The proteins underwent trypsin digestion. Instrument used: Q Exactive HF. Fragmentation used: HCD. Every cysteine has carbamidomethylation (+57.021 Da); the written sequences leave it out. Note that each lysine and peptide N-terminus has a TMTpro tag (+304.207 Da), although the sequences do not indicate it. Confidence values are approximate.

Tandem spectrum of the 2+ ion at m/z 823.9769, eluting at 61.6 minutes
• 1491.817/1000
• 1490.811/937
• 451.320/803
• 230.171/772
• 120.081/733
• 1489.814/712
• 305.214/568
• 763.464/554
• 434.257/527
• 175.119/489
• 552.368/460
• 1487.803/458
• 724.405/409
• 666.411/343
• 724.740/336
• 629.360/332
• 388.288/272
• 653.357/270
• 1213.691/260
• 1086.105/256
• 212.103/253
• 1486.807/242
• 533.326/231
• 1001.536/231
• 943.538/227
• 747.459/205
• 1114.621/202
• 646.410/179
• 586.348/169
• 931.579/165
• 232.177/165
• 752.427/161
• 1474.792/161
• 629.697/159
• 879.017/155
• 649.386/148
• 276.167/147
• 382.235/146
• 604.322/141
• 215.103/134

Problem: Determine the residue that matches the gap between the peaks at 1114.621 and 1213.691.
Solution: It works out to 99.070, which fits valine (V) (residue mass 99.068).

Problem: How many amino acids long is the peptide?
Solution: 12 residues in total.

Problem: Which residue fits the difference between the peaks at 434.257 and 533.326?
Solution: The gap amounts to 99.069; the matching residue is valine (V) at residue mass 99.068.

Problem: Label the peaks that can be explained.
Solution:
305.214 → intact tag
434.257 → b1
175.119 → y1
1213.691 → y11
533.326 → b2
1001.536 → y9
747.459 → b4
1114.621 → y10
646.410 → b3
931.579 → b6

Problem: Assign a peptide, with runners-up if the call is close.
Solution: EVITLAVQQGER
Confidence: 99%
Runners-up: none

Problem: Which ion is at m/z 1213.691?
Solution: The peak at m/z 1213.691 is y11: the last 11 residues (VITLAVQQGER), charge 1+.

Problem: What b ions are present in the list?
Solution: b1, b2, b3, b4 and b6.

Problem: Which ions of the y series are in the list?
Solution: y1, y9, y10 and y11.

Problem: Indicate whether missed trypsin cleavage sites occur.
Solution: No missed sites.